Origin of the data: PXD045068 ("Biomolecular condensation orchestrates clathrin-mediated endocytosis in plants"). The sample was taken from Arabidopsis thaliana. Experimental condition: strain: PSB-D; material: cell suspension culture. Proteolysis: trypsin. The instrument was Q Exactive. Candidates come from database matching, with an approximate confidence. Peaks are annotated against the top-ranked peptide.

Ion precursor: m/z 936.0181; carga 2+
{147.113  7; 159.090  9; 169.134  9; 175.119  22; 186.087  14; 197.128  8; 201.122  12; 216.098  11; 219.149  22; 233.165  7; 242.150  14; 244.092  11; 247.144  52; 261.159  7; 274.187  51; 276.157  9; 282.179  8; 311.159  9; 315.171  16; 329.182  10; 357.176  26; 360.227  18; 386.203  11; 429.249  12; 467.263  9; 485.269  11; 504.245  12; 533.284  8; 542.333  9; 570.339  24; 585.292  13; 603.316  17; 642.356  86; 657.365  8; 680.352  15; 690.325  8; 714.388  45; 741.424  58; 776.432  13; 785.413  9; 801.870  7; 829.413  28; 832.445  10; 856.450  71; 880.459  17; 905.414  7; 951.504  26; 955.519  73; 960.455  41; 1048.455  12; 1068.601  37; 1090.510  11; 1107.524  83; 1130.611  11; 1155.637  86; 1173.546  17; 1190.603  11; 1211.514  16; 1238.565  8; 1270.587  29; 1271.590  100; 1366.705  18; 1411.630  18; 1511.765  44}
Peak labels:
- 169.13: int(VP-CO)
- 175.12: y1
- 197.13: int(VP)
- 201.12: int(LS)
- 216.10: int(QD-CO)
- 219.15: a2
- 233.17: int(FI-CO)
- 242.15: int(IQ)
- 244.09: int(QD)
- 247.14: b2
- 261.16: int(FI)
- 274.19: y2
- 357.18: int(IQD)
- 360.23: b3
- 504.25: int(FIQD)
- 603.32: b5
- 642.36: y6
- 741.42: y7
- 785.41: b7-H2O
- 856.45: y8
- 955.52: y9
- 1068.60: y10
- 1130.61: b10
- 1155.64: y11
Proposed peptide: VFIQDLSLVDVPVGDVR, 99%
Molecular formula: C85H139N21O26
Mass error: +0.9 ppm
Matched intensity: 49%
Probably mixed in: VGLSGALYFMDGSPQAVR (2+), giving b6 485.27, y5 570.34, y6 657.37, y7 714.39, y8 829.41, y9 960.46, y10 1107.52, y11 1270.59